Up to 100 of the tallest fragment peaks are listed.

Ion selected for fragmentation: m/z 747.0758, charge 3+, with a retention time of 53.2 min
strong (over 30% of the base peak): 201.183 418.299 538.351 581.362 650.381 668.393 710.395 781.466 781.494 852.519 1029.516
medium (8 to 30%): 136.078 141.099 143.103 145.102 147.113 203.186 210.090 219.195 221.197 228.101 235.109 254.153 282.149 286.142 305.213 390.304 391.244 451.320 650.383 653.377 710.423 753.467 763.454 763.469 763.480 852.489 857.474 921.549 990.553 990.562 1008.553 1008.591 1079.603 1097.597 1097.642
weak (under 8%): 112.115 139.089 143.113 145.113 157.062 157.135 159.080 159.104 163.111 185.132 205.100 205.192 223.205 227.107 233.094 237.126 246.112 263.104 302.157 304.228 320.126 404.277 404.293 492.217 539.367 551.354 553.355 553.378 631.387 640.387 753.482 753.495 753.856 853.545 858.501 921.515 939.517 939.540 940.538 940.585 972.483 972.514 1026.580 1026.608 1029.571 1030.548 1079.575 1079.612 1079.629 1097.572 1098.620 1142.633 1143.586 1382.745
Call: [+304.2054]-LYSIASSALGDFGDSK[+304.2054], 0.99
Modified residues: an iTRAQ 8-plex tag on the N-terminus and an iTRAQ 8-plex tag on K16
Formula: C86[13C]14H159N23[15N]2O32
Precursor error: +2.8 ppm
Explained intensity: 58%
Bonds covered: 15 of 15
Stretches of unproven order: none
Assigned peaks:
ion	m/z
imm Y	136.078
internal DF-CO	235.109
internal DF	263.104
internal LGD	286.142
tag ion	305.213
internal GDF	320.126
a1	390.304
b1	418.299
y1	451.320
y2	538.351
a2	553.355
b2	581.362
a3	640.387
b3-H2O	650.381
y3	653.377
b3	668.393
y4	710.395
a4	753.482
b4-H2O	763.469
b4	781.466
b5	852.519
y5	857.474
b6-H2O	921.549
b6	939.540
y6	972.483
b7-H2O	1008.553
b7	1026.580
y7	1029.516
b8-H2O	1079.603
b8	1097.597
b11	1382.745

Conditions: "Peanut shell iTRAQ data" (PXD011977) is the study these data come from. Sampled organism(s): Arachis hypogaea. Sample details: run type: fraction series; material: shell; extract: high-pH reversed-phase peptide fraction; itraq channels: mixed treatment conditions. Enzyme used for proteolysis: trypsin. Which instrument? TripleTOF 5600.